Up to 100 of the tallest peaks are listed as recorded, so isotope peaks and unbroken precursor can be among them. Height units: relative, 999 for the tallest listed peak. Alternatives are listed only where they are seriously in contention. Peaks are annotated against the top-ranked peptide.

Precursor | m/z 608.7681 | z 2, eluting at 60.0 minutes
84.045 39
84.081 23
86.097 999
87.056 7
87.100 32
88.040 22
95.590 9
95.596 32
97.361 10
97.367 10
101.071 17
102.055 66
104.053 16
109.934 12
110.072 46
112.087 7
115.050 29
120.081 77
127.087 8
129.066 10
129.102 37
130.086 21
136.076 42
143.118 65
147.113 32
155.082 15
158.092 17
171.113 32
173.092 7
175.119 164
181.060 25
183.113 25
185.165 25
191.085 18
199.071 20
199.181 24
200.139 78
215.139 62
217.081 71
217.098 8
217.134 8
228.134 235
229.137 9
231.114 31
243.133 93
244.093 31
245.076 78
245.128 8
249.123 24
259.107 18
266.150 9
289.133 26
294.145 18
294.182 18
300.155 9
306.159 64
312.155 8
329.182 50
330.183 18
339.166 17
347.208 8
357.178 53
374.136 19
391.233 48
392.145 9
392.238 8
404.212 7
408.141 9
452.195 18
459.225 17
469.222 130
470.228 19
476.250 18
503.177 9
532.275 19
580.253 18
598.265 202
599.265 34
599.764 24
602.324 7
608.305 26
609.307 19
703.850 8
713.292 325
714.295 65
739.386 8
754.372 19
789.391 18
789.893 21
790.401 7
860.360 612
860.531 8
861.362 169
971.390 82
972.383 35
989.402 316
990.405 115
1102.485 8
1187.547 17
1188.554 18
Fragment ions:
ion	m/z
y1+ +R	175.119
y2+ +M	306.159
y3+ +Y	469.222
y4+ +E	598.265
y5+ +D	713.292
y6+ +F	860.360
y7+ +E	989.402
y8+ +L	1102.485
y9++ +G	580.253
b2+ +GG	115.050
b3+ +L	228.134
b4+ +E	357.178
y1-NH3+	158.092
y2-NH3+	289.133
y3-NH3+	452.195
y7-H2O+	971.390
b4-H2O+	339.166
a2+	87.056
a3+	200.139
a4+	329.182
internal GL-CO	143.118
internal GL	171.113
internal LE-CO	215.139
internal DE-CO	217.081
internal LE	243.133
internal DE	245.076
internal GLE	300.155
internal EFD-H2O	374.136
internal EFD	392.145
internal DEY	408.141
imm(E-H2O)	84.045
imm(L/I)	86.097
imm(D)	88.040
imm(E)	102.055
imm(M)	104.053
imm(R-NH3)	112.087
imm(F)	120.081
imm(Y)	136.076
imm(L/I) isotope	87.100
b3+ isotope	229.137
a4+ isotope	330.183
y3+ isotope	470.228
y4+ isotope	599.265
y5+ isotope	714.295
y6+ isotope	861.362
y7+ isotope	990.405
Possible sequences:
  GGLEFDEYMR | confident
Modified residues: none
Formula: C53H77N13O18S
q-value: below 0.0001
Source protein: ATPase (Pden_4498, A1BAL8)
Location: 108-117
Taxon: Paracoccus denitrificans
Neutral mass: 1215.522 Da
Stretches of unproven order: none

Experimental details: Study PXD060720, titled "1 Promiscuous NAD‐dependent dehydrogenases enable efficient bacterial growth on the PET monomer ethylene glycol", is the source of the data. Species sampled: Paracoccus denitrificans SD1. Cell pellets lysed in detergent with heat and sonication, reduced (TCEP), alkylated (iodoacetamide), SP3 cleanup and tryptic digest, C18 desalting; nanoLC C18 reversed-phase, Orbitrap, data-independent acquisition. Conditions of this sample: material: cells. The digest was prepared with trypsin. MS/MS on Orbitrap Exploris 480, fragmentation by HCD.